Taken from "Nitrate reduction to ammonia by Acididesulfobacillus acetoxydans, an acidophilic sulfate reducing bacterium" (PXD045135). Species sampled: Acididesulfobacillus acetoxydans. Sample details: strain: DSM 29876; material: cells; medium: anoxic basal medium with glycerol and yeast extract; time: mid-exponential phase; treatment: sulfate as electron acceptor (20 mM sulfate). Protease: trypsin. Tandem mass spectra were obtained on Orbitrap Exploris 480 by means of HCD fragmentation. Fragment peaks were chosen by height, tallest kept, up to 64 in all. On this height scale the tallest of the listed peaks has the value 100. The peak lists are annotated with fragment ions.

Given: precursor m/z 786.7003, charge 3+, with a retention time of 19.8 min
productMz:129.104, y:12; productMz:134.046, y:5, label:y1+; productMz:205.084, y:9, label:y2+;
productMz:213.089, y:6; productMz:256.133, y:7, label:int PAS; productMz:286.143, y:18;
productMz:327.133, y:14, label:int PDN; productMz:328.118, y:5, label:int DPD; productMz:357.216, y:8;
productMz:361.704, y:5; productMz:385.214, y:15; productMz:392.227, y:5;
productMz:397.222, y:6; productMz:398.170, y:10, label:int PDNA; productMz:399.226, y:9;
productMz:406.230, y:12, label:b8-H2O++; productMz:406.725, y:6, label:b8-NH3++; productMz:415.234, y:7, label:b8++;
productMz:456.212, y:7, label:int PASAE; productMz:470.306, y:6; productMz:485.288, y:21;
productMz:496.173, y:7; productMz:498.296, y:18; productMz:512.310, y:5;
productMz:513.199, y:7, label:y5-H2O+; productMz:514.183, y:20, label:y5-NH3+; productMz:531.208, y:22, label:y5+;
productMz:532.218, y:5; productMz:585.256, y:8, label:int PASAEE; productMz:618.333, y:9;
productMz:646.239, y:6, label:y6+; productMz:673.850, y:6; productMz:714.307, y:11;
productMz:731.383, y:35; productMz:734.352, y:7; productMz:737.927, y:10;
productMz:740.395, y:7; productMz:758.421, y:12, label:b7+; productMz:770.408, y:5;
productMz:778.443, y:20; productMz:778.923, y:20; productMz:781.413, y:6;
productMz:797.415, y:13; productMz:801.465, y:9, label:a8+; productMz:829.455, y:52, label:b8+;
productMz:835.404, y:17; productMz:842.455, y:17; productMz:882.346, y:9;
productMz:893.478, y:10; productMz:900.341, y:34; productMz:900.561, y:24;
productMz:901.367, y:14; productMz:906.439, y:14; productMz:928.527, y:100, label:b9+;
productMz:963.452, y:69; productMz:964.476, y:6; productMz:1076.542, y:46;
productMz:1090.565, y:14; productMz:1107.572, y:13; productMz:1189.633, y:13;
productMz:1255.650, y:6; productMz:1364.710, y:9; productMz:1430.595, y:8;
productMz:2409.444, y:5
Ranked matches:
1. IRSNISSAVPASAEEEADPDNAD: 0.90
PTMs: none
Elemental formula: C95H152N28O42
Calculated mass: 2357.0619 Da
Precursor mass error: +7.3 ppm
Intensity explained: 34%
Bonds covered: 7 of 22
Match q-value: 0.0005
Protein's organism: Acididesulfobacillus acetoxydans
Order taken from the database: I1-S7, P10-A17, P19-N21
Apparently also in the isolation window: VGEVILGATSEQGGTR/2 at m/z 787.42, with b3+ 286.14, b4+ 385.21, b5+ 498.30, y7+ 734.35, y9+ 906.44, y10+ 963.45, y11+ 1076.54, y12+ 1189.63